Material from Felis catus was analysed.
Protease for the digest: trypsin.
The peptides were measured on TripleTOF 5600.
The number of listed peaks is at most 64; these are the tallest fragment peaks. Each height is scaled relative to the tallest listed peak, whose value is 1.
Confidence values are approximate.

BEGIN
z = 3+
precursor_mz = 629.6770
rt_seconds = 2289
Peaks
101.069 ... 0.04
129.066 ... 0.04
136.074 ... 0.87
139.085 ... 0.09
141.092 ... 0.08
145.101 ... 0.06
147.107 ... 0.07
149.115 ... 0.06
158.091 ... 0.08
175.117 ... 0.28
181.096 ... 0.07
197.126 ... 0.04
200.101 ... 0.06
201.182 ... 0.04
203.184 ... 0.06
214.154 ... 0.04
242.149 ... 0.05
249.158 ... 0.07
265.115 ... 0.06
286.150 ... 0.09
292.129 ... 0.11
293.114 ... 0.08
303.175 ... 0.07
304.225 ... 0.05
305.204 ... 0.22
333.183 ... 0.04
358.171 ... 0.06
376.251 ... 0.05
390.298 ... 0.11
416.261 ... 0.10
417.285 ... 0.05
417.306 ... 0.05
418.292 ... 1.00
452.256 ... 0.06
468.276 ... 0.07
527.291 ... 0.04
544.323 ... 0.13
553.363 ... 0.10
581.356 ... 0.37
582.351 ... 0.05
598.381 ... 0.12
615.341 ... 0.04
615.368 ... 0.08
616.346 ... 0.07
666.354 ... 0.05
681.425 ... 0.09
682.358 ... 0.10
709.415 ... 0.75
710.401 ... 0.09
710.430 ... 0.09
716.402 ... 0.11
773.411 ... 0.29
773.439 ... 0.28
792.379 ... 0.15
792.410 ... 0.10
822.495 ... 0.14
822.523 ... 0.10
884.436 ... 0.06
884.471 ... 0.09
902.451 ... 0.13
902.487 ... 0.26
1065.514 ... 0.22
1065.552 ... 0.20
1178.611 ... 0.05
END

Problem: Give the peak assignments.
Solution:
m/z 175.12: y1 +R
m/z 303.18: y2 +Q
m/z 416.26: y3 +I
m/z 544.32: y4 +Q
m/z 615.37: y5 +A
m/z 716.40: y6 +T
m/z 773.44: y7 +G
m/z 902.45: y8 +E
m/z 1065.51: y9 +Y
m/z 1178.61: y10 +I
m/z 418.29: b1 +[iTRAQ8plex]-I
m/z 581.36: b2 +Y
m/z 709.42: b3 +Q
m/z 822.50: b4 +I
m/z 158.09: y1-NH3
m/z 286.15: y2-NH3
m/z 527.29: y4-NH3
m/z 884.47: y8-H2O
m/z 390.30: a1
m/z 553.36: a2
m/z 681.43: a3
m/z 200.10: int. AQ
m/z 214.15: int. QI-CO
m/z 242.15: int. QI
m/z 265.12: int. YE-CO
m/z 292.13: int. YQ
m/z 293.11: int. YE
m/z 358.17: int. GTAQ
m/z 101.07: immonium Q
m/z 136.07: immonium Y

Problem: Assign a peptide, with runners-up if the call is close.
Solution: {"[iTRAQ8plex]-IYQIYEGTAQIQR": "99%"}

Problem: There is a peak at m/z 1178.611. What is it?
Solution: At m/z 1178.611: y10, corresponding to the last 10 residues (IYEGTAQIQR), charge 1+.

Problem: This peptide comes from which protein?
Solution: Medium-chain specific acyl-CoA dehydrogenase, mitochondrial (ALDH1A3, A0ABI7Y1A1), residues 456 to 468.

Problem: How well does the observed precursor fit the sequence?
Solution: The calculated m/z is 629.6808, so the error is -6.0 ppm.

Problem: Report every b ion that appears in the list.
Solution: b1, b2, b3 and b4.